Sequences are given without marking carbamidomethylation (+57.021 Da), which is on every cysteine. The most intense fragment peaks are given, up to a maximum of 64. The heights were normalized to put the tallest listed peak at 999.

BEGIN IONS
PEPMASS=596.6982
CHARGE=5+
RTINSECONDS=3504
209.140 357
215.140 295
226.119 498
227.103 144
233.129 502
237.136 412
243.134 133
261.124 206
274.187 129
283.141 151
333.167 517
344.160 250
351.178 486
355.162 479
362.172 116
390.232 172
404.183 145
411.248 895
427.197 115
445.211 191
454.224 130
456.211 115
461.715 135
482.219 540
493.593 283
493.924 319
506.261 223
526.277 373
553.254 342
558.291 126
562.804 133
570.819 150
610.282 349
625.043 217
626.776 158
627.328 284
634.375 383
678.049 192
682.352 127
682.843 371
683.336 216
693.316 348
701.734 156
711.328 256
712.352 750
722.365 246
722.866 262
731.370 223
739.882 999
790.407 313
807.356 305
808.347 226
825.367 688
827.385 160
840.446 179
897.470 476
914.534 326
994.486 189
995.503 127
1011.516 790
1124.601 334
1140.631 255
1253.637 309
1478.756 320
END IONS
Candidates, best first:
  HVNMAGTNPYTTITPQEINGKWDHVR [very strong]
Mods: none
Theoretical neutral mass: 2978.4457 Da
Precursor error: +3.0 ppm
Matched intensity: 82%
Cleavages seen: 19 of 25
From protein: Alpha-actinin-1 (ACTN1, P12814)
Protein positions: 583-608
Organism: Homo sapiens
Neutral mass: 2978.455 Da
Stretches of unproven order: H1-V2, Y10-I13, P15-Q16, V25-R26
Marked peaks: {"a2": 209.140, "internal TI": 215.140, "internal PQ": 226.119, "internal PY-CO": 233.129, "b2": 237.136, "internal EI": 243.134, "internal PY": 261.124, "y2": 274.187, "b3-H2O": 333.167, "internal AGTN": 344.160, "b3": 351.178, "internal PQE": 355.162, "internal PYT": 362.172, "b8-H2O^2+": 404.183, "y3": 411.248, "a4": 454.224, "internal TPQE": 456.211, "b9^2+": 461.715, "b4": 482.219, "y12^3+": 493.593, "y12^3+ isotope": 493.924, "y8^2+": 506.261, "y4": 526.277, "b5": 553.254, "y9^2+": 562.804, "b6": 610.282, "y10^2+": 627.328, "y11-H2O^2+": 682.352, "y11-NH3^2+": 682.843, "a7": 683.336, "b7-H2O": 693.316, "b7": 711.328, "y5": 712.352, "y12-NH3^2+": 731.370, "y12^2+": 739.882, "y13^2+": 790.407, "b8-H2O": 807.356, "b8-NH3": 808.347, "b8": 825.367, "y6": 840.446, "y7": 897.470, "y8-NH3": 994.486, "y8": 1011.516, "y9": 1124.601, "y10": 1253.637, "y12": 1478.756}

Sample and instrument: Sample: Homo sapiens. Sample details: material: cultured colon cancer cells; method: Q Exactive LC-MS/MS. MS2 fragmentation method: HCD.